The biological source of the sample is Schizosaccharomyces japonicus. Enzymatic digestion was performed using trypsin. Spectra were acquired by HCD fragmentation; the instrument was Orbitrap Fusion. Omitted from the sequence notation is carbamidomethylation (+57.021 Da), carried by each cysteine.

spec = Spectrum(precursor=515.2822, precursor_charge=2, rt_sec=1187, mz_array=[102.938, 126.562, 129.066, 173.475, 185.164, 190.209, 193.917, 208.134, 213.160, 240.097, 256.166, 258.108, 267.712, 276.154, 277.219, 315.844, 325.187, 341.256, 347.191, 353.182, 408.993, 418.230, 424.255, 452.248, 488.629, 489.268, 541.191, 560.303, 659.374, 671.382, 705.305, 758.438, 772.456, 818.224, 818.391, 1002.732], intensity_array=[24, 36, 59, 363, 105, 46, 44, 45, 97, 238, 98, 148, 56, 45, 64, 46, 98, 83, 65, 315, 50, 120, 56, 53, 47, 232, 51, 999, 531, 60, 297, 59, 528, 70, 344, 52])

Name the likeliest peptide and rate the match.
EQLVAAAAEK 99%

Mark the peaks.
276.154 is y2, 347.191 is y3, 418.230 is y4, 489.268 is y5, 560.303 is y6, 659.374 is y7, 772.456 is y8, 258.108 is b2, 240.097 is b2-H2O, 353.182 is b3-H2O, 452.248 is b4-H2O, 185.164 is int LV-CO, 213.160 is int LV

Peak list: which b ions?
b2.

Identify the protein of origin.
60S ribosomal protein L7 (rpl701, B6K472), residues 32 to 41.

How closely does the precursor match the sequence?
By calculation the m/z is 515.2824, which means an error of -0.4 ppm.